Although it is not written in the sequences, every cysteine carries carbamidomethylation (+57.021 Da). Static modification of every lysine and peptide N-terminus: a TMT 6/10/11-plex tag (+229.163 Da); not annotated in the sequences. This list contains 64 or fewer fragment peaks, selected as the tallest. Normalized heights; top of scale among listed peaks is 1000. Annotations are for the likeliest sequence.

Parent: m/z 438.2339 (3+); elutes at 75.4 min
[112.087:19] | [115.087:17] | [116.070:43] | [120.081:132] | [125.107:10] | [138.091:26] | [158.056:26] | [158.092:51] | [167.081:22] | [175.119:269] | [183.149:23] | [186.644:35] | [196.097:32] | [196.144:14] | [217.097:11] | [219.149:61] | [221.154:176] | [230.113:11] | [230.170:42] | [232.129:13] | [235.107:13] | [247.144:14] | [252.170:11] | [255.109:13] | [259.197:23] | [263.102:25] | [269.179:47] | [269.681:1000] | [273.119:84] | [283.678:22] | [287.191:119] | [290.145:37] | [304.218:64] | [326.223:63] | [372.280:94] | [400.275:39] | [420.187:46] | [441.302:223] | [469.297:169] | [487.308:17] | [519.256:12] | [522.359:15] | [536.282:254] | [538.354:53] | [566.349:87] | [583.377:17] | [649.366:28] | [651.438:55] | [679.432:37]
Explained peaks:
immonium R-NH3 112.087
immonium F 120.081
y1-NH3 158.092
y1 175.119
intact tag 230.170
a1 259.197
y2-NH3 273.119
b1 287.191
y2 290.145
a2 372.280
b2 400.275
y3-NH3 420.187
b3-H3PO4 469.297
y4-NH3 519.256
y4 536.282
b4-H3PO4 566.349
y5 649.366
b5-H3PO4 679.432
Putative IDs: {"GIS[Phospho]PIVFDR": "almost certain, 99%"}
Modified residues: phosphorylation on S3; Calculated monoisotopic mass: 1311.6791 Da; Cleavages seen: 6 of 8; From protein: YTH domain-containing protein 1 (YTHDC1, Q96MU7); Taxon: Homo sapiens; Neutral mass: 1311.680 Da

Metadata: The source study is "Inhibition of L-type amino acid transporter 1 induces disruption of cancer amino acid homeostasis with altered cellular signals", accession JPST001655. The biological source of the sample is Homo sapiens. The enzyme used for digestion was trypsin. Recorded on Q Exactive.